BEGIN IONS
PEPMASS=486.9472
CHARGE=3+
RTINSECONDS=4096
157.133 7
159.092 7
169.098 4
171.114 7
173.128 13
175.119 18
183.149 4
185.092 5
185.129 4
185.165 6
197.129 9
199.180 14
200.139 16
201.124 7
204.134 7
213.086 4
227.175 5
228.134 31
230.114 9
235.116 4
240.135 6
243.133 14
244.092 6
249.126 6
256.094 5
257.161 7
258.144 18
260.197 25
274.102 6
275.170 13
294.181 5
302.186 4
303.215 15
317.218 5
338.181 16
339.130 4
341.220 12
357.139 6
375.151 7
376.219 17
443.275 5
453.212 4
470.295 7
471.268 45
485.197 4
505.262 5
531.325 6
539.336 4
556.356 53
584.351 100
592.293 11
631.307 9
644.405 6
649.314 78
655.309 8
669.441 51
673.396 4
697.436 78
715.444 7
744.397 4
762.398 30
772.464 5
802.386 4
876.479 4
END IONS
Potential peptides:
* RGLSGLLLGSETQK [near certain]
Modified residues: none; Elemental formula: C62H111N19O21; Theoretical neutral mass: 1457.8202 Da; Error: -0.3 ppm; Matched intensity: 65%; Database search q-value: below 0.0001; Protein: Universal stress protein, UspA family (uspA3, Q1LNK6); Residues: 118-131; Protein's organism: Cupriavidus metallidurans; Precursor neutral mass: 1457.820 Da; Order not shown by the fragments: R1-G5, Q13-K14
Annotation: internal GL at 171.114, internal LS-CO at 173.128, internal LL-CO at 199.180, internal LS at 201.124, internal LL at 227.175, internal TQ at 230.114, internal GSE-H2O at 256.094, y2-H2O at 257.161, y2-NH3 at 258.144, internal GSE at 274.102, y2 at 275.170, internal GSET at 375.151, y3 at 376.219, a5 at 443.275, b5 at 471.268, y4 at 505.262, a6 at 556.356, b6 at 584.351, y5 at 592.293, y6-H2O at 631.307, y6 at 649.314, a7 at 669.441, b7 at 697.436, y7 at 762.398

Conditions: The sample derives from Cupriavidus metallidurans CH34. Experimental condition: medium: Tris-buffered mineral salt medium with sodium gluconate. Digestion: trypsin. Peptides were fragmented with HCD and the spectra were recorded on Orbitrap Exploris 480.